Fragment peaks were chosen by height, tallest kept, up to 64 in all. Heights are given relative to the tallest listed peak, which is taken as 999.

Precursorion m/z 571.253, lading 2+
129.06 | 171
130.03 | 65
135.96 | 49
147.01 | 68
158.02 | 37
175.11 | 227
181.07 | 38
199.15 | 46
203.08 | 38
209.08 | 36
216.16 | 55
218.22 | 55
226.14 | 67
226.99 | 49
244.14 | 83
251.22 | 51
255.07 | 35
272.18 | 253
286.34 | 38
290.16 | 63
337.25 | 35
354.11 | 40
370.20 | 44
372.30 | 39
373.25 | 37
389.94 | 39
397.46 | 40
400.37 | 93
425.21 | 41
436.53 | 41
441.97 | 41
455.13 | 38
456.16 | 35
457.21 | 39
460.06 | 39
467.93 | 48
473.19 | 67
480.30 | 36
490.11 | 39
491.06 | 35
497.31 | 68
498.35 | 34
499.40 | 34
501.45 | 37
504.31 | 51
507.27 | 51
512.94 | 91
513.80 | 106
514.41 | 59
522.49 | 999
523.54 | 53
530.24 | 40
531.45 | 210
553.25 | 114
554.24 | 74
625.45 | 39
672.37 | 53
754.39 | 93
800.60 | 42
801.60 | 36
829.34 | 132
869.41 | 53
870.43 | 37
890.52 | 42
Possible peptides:
1. AGSRLS[Phospho]AEDR, probability 90%
2. KQQESAGAS[Phospho]R, probability 5%
Elemental formula: C41H73N16O20P; Monoisotopic mass: 1140.4925 Da; Explained intensity: 45%; Backbone bonds with an ion: 6 of 9; Neutral mass: 1140.491 Da
Peak annotations (top candidate): b2 (129.06) | y1 (175.11) | b3 (216.16) | y2-H2O (272.18) | y2 (290.16) | b4-H2O (354.11) | b4 (372.30) | y4-NH3 (473.19) | y4 (490.11) | precursor-H3PO4++ (522.49) | b7-H3PO4 (625.45) | y6-H3PO4 (672.37) | b8-H3PO4 (754.39) | b9-H3PO4 (869.41) | b9-H3PO4 13C (870.43)

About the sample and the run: Derived from Mus musculus. Which instrument? Orbitrap Fusion Lumos. Fragment tolerance: 0.5 m/z.